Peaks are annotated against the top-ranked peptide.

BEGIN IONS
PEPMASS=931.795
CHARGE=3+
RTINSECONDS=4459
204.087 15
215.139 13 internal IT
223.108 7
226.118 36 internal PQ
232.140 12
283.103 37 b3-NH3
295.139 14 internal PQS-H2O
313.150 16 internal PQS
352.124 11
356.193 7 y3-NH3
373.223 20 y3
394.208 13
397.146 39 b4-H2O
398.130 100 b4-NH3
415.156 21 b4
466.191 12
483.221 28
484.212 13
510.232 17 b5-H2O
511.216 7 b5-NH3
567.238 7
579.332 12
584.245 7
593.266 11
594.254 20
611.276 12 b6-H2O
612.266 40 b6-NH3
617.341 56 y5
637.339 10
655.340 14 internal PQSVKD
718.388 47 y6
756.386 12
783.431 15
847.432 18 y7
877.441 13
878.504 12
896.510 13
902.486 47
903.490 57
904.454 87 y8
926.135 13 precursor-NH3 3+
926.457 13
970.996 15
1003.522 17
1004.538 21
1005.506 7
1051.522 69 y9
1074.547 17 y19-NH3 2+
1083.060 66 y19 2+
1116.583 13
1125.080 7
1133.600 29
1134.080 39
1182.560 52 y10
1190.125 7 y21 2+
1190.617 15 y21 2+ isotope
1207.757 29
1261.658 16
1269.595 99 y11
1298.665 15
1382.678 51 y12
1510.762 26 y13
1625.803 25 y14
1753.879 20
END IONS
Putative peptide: QGNDITPQSVKDKLSMFGETPFPTR
Confidence in the match: 0.90
Mods: none
Formula: C122H193N33O40S
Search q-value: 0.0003
Protein match: Uncharacterized protein (DPMN_108715, A0A9D4K9F4)
Protein positions: 647-671
Species: Dreissena polymorpha
Precursor neutral mass: 2792.363 Da

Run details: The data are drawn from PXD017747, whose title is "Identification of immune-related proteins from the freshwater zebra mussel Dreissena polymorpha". Organism(s): Dreissena polymorpha. The peptides come from proteins digested with trypsin. Instrument for these spectra: Q Exactive HF.